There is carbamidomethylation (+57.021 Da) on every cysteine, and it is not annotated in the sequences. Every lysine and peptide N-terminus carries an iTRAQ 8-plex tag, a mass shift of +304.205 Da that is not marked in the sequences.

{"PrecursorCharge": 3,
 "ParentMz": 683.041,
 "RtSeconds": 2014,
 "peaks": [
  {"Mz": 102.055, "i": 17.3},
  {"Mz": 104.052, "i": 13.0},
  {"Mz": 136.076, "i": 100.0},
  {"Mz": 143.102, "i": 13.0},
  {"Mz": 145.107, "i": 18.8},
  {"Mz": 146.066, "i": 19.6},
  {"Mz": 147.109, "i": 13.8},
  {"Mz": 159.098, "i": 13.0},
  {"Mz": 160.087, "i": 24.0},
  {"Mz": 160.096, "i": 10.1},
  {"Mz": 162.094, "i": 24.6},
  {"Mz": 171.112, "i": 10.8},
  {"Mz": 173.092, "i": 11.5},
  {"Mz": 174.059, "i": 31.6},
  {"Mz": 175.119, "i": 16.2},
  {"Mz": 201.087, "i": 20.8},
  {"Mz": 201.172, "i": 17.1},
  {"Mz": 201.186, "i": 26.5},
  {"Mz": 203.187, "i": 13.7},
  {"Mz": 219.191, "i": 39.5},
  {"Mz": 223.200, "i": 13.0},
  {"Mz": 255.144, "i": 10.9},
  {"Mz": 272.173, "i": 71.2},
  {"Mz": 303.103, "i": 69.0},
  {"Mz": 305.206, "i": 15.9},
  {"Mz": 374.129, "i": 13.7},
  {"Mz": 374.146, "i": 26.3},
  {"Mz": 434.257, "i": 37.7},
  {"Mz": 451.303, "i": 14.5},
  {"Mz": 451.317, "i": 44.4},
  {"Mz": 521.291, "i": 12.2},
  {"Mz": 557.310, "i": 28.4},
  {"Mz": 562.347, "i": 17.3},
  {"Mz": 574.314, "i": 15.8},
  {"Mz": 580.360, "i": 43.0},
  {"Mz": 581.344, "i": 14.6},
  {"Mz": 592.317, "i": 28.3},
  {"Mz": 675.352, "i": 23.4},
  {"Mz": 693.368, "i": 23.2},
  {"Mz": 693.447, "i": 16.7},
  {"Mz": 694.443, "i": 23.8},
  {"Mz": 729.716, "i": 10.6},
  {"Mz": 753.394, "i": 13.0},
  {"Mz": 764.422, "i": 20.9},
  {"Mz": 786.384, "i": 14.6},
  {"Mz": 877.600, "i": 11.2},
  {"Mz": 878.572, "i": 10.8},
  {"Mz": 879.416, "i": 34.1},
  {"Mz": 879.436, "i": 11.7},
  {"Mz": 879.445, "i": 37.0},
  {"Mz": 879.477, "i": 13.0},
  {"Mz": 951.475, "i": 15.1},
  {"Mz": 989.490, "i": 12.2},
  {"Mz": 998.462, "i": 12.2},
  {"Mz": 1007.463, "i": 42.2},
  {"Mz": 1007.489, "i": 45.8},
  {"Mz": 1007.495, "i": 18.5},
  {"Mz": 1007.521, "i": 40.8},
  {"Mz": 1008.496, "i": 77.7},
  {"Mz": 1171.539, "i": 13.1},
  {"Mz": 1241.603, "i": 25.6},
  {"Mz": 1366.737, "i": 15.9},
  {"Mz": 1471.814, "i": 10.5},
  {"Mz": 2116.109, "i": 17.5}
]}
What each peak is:
y(1): 451.317
y(2): 580.360
y(3): 693.447
b(1): 434.257
b(2): 521.291
b(3): 592.317
b(4): 693.368
b(5): 764.422
b(6): 879.436
b(8): 1007.495
b(10): 1241.603
y(2)-H2O: 562.347
b(3)-H2O: 574.314
b(4)-H2O: 675.352
b(8)-H2O: 989.490
E immonium: 102.055
Y immonium: 136.076
Peptide call: ESATADAGYAILEK, very strong
Mods: only the fixed ones
Formula: C76[13C]14H147N21[15N]2O30
Explained intensity: 30%
Bonds covered: 11 of 13
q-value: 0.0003
From protein: RNA-binding protein 10 (Rbm10, Q99KG3)
Organism: Mus musculus
Neutral mass: 2046.101 Da

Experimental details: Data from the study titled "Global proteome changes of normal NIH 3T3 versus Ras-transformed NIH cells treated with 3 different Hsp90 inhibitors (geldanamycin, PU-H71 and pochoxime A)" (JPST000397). The biological source of the sample is Mus musculus. Experimental condition: material: cultured fibroblast cells; time: 24 h treatment; medium: DMEM with 10% fetal bovine serum; mixed in run: normal NIH-3T3 and Ras-transformed NIH-3T3 cells treated with vehicle (DMSO), geldanamycin, PU-H71 or pochoxime A. Proteolytic enzyme: trypsin. Instrument for these spectra: TripleTOF 5600.